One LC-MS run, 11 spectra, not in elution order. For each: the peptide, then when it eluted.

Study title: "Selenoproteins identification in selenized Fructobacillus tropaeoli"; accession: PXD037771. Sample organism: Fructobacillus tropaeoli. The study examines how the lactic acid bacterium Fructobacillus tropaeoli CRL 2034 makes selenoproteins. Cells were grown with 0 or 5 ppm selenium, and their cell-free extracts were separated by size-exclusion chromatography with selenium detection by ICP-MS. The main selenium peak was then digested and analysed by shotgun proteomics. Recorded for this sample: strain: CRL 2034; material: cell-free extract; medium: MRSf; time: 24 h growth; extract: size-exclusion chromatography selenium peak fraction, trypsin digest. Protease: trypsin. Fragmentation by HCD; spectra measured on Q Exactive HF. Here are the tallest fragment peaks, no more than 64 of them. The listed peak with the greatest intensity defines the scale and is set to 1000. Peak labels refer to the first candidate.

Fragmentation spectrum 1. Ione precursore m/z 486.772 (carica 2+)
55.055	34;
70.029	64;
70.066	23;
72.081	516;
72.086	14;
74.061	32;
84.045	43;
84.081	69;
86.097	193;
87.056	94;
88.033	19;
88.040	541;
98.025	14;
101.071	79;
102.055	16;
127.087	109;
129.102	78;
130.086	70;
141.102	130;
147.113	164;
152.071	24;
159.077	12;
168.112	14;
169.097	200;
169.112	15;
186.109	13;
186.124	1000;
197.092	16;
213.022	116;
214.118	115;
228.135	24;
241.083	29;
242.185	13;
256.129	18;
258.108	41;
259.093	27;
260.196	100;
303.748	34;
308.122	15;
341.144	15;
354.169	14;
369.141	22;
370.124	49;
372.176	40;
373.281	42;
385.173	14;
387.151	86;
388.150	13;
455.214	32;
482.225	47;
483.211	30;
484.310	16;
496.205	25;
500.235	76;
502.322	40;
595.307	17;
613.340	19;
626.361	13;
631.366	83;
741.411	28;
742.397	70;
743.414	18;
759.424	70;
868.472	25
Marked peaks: y1 at 147.113 | y2 at 260.196 | y3 at 373.281 | y4 at 502.322 | y5 at 631.366 | y6 at 759.424 | b2 at 214.118 | y1-H2O at 129.102 | y1-NH3 at 130.086 | y2-H2O at 242.185 | y4-H2O at 484.310 | y6-H2O at 741.411 | y6-NH3 at 742.397 | b2-NH3 at 197.092 | a1 at 87.056 | a2 at 186.124 | internal-VQ at 228.135 | internal-EE-H2O at 241.083 | internal-QE at 258.108 | internal-EE at 259.093 | internal-QEE-H2O at 369.141 | internal-EEI at 372.176 | internal-QEE at 387.151 | internal-QEEI at 500.235 | imm V at 72.081 | imm E-H2O at 84.045 | imm K-NH3 at 84.081 | imm L/I at 86.097 | imm Q at 101.071 | imm E at 102.055
Candidates, best first:
  NVQEEIIK, secure
RT (min): 41.0

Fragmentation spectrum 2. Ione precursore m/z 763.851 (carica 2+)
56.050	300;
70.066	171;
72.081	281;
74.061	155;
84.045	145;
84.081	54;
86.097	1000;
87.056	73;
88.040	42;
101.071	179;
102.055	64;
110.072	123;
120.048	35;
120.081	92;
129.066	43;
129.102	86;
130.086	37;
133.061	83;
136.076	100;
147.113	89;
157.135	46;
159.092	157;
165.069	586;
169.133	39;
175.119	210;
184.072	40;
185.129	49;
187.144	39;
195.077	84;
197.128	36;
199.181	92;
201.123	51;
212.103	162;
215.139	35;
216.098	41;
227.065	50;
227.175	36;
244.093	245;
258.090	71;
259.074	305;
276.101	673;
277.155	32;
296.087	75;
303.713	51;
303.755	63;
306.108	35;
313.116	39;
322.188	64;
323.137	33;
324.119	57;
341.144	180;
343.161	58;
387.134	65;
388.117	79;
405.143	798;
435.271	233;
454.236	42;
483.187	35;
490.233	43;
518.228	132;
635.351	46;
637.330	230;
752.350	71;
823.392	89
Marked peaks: y1 at 175.119 | y2 at 322.188 | y3 at 435.271 | y5 at 637.330 | y6 at 752.350 | y7 at 823.392 | b2 at 276.101 | b3 at 405.143 | b4 at 518.228 | b2-CH4SO at 212.103 | b2-H2O at 258.090 | b2-NH3 at 259.074 | b3-CH4SO at 341.144 | b3-H2O at 387.134 | b3-NH3 at 388.117 | a1 at 120.048 | a4 at 490.233 | imm E-H2O at 84.045 | imm L/I at 86.097 | imm D at 88.040 | imm Q at 101.071 | imm E at 102.055 | imm F at 120.081 | imm W at 159.092
Candidates, best first:
  M[Oxidation]QELWADSDLFR, secure
RT (min): 63.4

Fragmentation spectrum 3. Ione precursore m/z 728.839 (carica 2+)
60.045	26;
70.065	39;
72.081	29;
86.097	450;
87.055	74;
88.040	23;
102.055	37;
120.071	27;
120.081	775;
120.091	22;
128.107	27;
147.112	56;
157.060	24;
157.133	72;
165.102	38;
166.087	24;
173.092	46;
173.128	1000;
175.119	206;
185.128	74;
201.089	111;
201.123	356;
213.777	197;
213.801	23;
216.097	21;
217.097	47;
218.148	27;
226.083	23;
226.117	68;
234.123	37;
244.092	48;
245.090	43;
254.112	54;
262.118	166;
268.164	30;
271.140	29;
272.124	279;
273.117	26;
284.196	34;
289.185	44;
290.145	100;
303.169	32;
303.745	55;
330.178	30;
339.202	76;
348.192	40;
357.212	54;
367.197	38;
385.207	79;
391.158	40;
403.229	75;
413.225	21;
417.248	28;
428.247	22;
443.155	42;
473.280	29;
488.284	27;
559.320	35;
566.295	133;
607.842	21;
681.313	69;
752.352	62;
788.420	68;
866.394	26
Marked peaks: y1 at 175.119 | y2 at 290.145 | y3 at 403.229 | y4 at 566.295 | y5 at 681.313 | y6 at 752.352 | y7 at 866.394 | b2 at 201.123 | b3 at 348.192 | y2-NH3 at 273.117 | b3-H2O at 330.178 | a1 at 60.045 | a2 at 173.128 | internal-NE-CO at 216.097 | internal-NE-H2O at 226.083 | internal-FN-CO at 234.123 | internal-NE at 244.092 | internal-FN at 262.118 | internal-FNE at 391.158 | imm L/I at 86.097 | imm N at 87.055 | imm D at 88.040 | imm E at 102.055 | imm F at 120.081
Candidates, best first:
  SIFNENADYIDR, secure
RT (min): 54.0

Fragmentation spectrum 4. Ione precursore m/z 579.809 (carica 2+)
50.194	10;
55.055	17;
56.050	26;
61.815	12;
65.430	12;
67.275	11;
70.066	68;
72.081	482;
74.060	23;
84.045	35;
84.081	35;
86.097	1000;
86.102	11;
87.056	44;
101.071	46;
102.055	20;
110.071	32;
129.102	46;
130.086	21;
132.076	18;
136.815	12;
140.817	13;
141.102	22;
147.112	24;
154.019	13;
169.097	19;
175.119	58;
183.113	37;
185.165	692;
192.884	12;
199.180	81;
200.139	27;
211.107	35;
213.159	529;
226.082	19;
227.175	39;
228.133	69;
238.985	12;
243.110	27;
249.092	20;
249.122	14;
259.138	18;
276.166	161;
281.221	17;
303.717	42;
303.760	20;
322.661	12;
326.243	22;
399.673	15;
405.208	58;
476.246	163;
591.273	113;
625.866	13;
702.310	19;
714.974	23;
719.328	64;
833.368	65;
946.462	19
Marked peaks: y1 at 175.119 | y2 at 276.166 | y3 at 405.208 | y4 at 476.246 | y5 at 591.273 | y6 at 719.328 | y7 at 833.368 | y8 at 946.462 | b2 at 213.159 | b3 at 326.243 | y2-NH3 at 259.138 | y6-NH3 at 702.310 | a2 at 185.165 | internal-LL-CO at 199.180 | internal-LN-CO at 200.139 | internal-LL at 227.175 | internal-LN at 228.133 | internal-NQ at 243.110 | imm V at 72.081 | imm T at 74.060 | imm E-H2O at 84.045 | imm L/I at 86.097 | imm N at 87.056 | imm Q at 101.071 | imm E at 102.055
Candidates, best first:
  VLLNQDAETR, secure
RT (min): 39.0

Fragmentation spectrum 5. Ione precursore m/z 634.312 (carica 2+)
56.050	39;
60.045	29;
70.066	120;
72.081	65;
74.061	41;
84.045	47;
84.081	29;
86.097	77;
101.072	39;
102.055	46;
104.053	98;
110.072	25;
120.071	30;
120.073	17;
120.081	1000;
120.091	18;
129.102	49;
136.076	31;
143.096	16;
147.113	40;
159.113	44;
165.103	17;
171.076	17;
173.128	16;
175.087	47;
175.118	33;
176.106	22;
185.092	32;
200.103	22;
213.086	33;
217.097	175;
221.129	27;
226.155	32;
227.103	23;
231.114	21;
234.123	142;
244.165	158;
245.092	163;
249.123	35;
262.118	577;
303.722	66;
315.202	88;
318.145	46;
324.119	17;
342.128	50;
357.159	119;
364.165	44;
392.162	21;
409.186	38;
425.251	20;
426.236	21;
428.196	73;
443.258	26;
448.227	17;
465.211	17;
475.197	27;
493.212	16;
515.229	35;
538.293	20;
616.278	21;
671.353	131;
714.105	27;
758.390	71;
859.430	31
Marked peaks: y1 at 147.113 | y2 at 244.165 | y3 at 315.202 | y4 at 443.258 | y6 at 671.353 | y7 at 758.390 | y8 at 859.430 | b2 at 262.118 | b3 at 409.186 | y1-H2O at 129.102 | y2-H2O at 226.155 | y4-H2O at 425.251 | y4-NH3 at 426.236 | b2-NH3 at 245.092 | b3-NH3 at 392.162 | b4-NH3 at 493.212 | a2 at 234.123 | internal-SP at 185.092 | internal-QA at 200.103 | internal-FT-CO at 221.129 | internal-FT-H2O at 231.114 | internal-FT at 249.123 | internal-PMQ at 357.159 | internal-PMQA at 428.196 | imm S at 60.045 | imm P at 70.066 | imm T at 74.061 | imm Q-NH3 at 84.045 | imm K-NH3 at 84.081 | imm Q at 101.072 | imm M at 104.053 | imm F at 120.081
Candidates, best first:
  FNFTSPMQAPK, secure
RT (min): 54.1

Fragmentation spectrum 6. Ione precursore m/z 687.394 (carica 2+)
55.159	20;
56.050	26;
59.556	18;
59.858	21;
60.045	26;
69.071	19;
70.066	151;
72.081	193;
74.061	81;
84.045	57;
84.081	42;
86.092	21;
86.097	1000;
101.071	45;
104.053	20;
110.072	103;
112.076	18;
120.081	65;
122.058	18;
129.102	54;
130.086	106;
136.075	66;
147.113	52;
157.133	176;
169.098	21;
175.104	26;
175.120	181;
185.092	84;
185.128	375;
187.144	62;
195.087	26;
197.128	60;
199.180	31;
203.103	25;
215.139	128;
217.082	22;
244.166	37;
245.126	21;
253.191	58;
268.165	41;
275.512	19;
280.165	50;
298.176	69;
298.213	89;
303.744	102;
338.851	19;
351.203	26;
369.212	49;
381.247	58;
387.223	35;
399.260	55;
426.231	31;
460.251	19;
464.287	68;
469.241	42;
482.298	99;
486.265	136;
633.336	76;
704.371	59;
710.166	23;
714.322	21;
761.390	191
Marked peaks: y1 at 175.120 | y4 at 486.265 | y5 at 633.336 | y6 at 704.371 | y7 at 761.390 | b2 at 185.128 | b3 at 298.213 | b4 at 399.260 | y4-NH3 at 469.241 | b4-H2O at 381.247 | b5-H2O at 482.298 | a2 at 157.133 | internal-TT-H2O at 185.092 | internal-IT-CO at 187.144 | internal-PV at 197.128 | internal-TT at 203.103 | internal-IT at 215.139 | internal-FP at 245.126 | imm P at 70.066 | imm V at 72.081 | imm T at 74.061 | imm L/I at 86.097 | imm F at 120.081
Candidates, best first:
  ALITTLGAFPVDR, secure
RT (min): 64.4

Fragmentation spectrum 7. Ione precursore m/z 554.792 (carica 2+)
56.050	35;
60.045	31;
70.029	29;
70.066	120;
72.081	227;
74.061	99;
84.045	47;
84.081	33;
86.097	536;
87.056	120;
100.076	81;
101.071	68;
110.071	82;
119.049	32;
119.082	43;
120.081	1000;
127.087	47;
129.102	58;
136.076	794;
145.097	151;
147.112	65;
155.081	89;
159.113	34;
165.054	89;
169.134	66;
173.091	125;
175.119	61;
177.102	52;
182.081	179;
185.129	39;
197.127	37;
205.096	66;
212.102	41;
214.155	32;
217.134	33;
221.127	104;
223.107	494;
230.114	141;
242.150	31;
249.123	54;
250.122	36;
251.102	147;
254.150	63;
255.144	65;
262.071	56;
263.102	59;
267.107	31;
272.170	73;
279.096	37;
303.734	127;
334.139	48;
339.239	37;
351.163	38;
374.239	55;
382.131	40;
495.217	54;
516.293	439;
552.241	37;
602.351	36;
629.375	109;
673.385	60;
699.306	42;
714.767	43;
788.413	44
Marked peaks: y1 at 175.119 | y2 at 272.170 | y4 at 516.293 | y5 at 629.375 | b2 at 251.102 | y2-NH3 at 255.144 | b3-H2O at 334.139 | a1 at 60.045 | a2 at 223.107 | internal-TQ-H2O at 212.102 | internal-QL-CO at 214.155 | internal-TQ at 230.114 | internal-QL at 242.150 | imm P at 70.066 | imm T at 74.061 | imm Q-NH3 at 84.045 | imm L/I at 86.097 | imm Q at 101.071 | imm F at 120.081 | imm Y at 136.076
Candidates, best first:
  SYTQLPFPR, secure
RT (min): 54.6

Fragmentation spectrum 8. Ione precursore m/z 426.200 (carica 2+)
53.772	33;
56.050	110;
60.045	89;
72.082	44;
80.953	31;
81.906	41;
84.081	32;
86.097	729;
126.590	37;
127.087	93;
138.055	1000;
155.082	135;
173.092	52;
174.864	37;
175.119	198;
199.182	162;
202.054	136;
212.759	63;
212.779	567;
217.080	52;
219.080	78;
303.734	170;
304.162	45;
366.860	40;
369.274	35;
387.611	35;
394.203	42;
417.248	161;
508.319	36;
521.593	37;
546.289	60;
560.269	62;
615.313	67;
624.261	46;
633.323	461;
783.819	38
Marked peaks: y1 at 175.119 | y2 at 304.162 | y3 at 417.248 | y4 at 546.289 | y5 at 633.323 | b2 at 219.080 | y5-H2O at 615.313 | b2-CH4SO at 155.082 | parent-CH4SO 2+ at 394.203 | imm S at 60.045 | imm L/I at 86.097
Candidates, best first:
  AM[Oxidation]SELER, secure
RT (min): 27.1

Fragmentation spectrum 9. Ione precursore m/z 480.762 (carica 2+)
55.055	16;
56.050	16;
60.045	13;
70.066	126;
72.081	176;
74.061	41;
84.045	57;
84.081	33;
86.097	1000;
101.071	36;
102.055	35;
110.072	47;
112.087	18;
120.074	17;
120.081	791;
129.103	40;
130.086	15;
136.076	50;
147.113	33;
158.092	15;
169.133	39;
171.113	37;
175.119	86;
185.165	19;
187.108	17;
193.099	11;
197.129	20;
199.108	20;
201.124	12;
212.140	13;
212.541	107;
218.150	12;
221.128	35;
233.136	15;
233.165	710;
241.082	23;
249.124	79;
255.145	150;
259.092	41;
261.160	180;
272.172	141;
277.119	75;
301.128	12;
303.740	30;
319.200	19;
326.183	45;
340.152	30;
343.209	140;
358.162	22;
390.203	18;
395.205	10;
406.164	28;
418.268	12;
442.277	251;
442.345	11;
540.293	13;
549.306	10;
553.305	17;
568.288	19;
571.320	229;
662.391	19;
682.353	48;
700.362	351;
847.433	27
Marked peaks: y1 at 175.119 | y2 at 272.172 | y3 at 343.209 | y4 at 442.277 | y5 at 571.320 | y6 at 700.362 | y7 at 847.433 | b2 at 261.160 | b3 at 390.203 | y1-NH3 at 158.092 | y2-NH3 at 255.145 | y3-NH3 at 326.183 | y5-H2O at 553.305 | y6-H2O at 682.353 | a2 at 233.165 | internal-VA at 171.113 | internal-EE-H2O at 241.082 | internal-FE-CO at 249.124 | internal-EE at 259.092 | internal-FE at 277.119 | internal-EEV-H2O at 340.152 | internal-EEV at 358.162 | internal-FEE at 406.164 | imm P at 70.066 | imm V at 72.081 | imm E-H2O at 84.045 | imm L/I at 86.097 | imm E at 102.055 | imm R-NH3 at 112.087 | imm F at 120.081
Candidates, best first:
  LFEEVAPR, secure
RT (min): 47.3

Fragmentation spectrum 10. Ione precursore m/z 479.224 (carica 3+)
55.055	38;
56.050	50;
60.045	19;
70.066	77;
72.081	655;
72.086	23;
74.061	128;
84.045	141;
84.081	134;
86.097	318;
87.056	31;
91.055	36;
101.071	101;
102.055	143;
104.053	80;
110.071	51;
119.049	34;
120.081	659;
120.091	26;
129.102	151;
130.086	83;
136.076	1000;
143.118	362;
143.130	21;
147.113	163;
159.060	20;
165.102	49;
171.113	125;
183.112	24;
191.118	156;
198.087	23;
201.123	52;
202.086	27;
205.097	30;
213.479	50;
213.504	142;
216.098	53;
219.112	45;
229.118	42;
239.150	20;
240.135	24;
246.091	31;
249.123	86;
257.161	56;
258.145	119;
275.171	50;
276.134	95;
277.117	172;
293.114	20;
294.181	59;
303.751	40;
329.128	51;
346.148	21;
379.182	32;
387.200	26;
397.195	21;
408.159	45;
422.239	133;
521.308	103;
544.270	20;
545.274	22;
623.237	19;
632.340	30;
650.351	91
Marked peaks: y1 at 147.113 | y1 2+ at 74.061 | y2 at 275.171 | y3 at 422.239 | y4 at 521.308 | y5 at 650.351 | b2 at 277.117 | b3 at 408.159 | y1-H2O at 129.102 | y1-NH3 at 130.086 | y2-H2O at 257.161 | y2-NH3 at 258.145 | y5-H2O at 632.340 | a2 at 249.123 | internal-NT-H2O at 198.087 | internal-EV-CO at 201.123 | internal-NT at 216.098 | internal-EV at 229.118 | internal-MN at 246.091 | internal-FQ at 276.134 | internal-YE at 293.114 | imm V at 72.081 | imm E-H2O at 84.045 | imm K-NH3 at 84.081 | imm N at 87.056 | imm Q at 101.071 | imm E at 102.055 | imm M at 104.053 | imm F at 120.081 | imm Y at 136.076
Candidates, best first:
  FEMNTYEVFQK, secure
RT (min): 57.6

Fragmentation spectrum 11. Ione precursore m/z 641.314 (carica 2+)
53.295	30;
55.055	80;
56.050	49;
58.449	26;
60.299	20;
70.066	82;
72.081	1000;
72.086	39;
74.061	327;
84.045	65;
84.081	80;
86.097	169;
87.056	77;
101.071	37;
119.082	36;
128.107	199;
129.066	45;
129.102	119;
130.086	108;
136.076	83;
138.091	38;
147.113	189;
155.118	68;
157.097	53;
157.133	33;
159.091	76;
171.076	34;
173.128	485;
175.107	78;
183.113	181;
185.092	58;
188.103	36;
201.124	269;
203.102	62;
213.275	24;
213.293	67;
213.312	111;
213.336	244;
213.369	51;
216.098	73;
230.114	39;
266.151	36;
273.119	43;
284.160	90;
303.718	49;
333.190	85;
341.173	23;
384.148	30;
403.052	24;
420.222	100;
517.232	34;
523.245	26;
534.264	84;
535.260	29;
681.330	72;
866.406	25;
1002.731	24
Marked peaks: y1 at 147.113 | y2 at 333.190 | y3 at 420.222 | y4 at 534.264 | y5 at 681.330 | y5 2+ at 341.173 | y7 at 866.406 | b2 at 201.124 | y1-H2O at 129.102 | y1-NH3 at 130.086 | y4-NH3 at 517.232 | b2-H2O at 183.113 | b3-H2O at 284.160 | a2 at 173.128 | internal-TT-CO at 175.107 | internal-TT-H2O at 185.092 | internal-TN-CO at 188.103 | internal-TT at 203.102 | internal-TN at 216.098 | internal-TNG at 273.119 | imm V at 72.081 | imm T at 74.061 | imm Q-NH3 at 84.045 | imm K-NH3 at 84.081 | imm N at 87.056 | imm Q at 101.071 | imm W at 159.091
Candidates, best first:
  VTTNGQFNSWK, secure
RT (min): 43.9